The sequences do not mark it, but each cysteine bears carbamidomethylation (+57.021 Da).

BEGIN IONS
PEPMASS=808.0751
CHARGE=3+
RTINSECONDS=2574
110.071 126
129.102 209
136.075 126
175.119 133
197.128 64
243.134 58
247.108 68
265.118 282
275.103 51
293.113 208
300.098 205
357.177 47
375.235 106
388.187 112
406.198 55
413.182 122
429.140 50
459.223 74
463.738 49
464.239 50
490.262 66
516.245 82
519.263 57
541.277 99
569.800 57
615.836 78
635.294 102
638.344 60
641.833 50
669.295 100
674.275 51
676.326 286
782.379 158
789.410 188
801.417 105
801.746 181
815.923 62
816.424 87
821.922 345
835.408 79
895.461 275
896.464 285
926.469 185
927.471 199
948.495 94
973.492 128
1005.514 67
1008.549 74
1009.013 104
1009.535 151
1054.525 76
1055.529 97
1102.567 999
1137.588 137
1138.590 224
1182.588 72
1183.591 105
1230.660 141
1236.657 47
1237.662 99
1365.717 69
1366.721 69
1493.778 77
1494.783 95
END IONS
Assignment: EYLAGVEW(+15.99)DIKPGITVSMGGQR
Probability: 0.70
Measured neutral mass: 2421.203 Da
Assignments:
* 175.12 = y1
* 635.29 = y6
* 835.41 = y8
* 948.50 = y9
* 1005.51 = y10
* 1102.57 = y11
* 1230.66 = y12
* 615.84 = y12^2
* 973.49 = y18^2
* 1009.01 = y19^2
* 293.11 = b2
* 406.20 = b3
* 821.92 = y15-H2O^2
* 275.10 = b2-H2O
* 388.19 = b3-H2O
* 459.22 = b4-H2O
* 516.25 = b5-H2O
* 265.12 = a2
* 357.18 = internal AGVE
* 136.08 = immonium Y

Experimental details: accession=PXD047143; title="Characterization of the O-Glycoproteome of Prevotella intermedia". Organism(s): Prevotella intermedia ATCC 25611 = DSM 20706. Sample conditions: strain: ATCC 25611. The peptides come from proteins digested with trypsin. Tandem mass spectra were obtained on Orbitrap Fusion Lumos.